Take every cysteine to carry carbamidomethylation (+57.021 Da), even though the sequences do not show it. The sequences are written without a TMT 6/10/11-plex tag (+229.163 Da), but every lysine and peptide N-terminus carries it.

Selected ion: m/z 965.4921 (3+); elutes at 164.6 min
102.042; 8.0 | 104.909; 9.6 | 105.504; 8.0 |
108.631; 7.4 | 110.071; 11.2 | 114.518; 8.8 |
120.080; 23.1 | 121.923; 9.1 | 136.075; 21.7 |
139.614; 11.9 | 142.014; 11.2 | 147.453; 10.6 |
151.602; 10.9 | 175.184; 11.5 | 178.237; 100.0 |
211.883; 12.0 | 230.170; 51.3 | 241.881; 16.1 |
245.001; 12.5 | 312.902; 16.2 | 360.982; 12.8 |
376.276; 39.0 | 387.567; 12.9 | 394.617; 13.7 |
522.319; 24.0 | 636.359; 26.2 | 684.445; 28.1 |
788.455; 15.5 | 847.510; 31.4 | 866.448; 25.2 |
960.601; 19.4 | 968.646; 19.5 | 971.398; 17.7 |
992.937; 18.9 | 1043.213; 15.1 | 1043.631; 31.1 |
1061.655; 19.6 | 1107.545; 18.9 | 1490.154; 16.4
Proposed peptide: LVLEYLTICEECYITEMEK
Estimated confidence: highly likely, 90%
Modified residues: only the fixed ones
Theoretical neutral mass: 2893.4569 Da
Error: -0.8 ppm
Observed mass: 2893.454 Da
Fragment annotation:
imm(Y): 136.075
cleaved tag: 230.170
y1: 376.276
y3: 636.359
b4: 684.445
b5: 847.510
y5: 866.448
b6: 960.601
b7-H2O: 1043.631
b7: 1061.655

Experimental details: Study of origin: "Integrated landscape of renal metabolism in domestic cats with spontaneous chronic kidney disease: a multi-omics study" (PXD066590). Species of origin: Felis catus. Recorded for this sample: material: kidney medulla. Peptides were generated by digestion with trypsin. Tandem mass spectra were obtained on Orbitrap Fusion Lumos.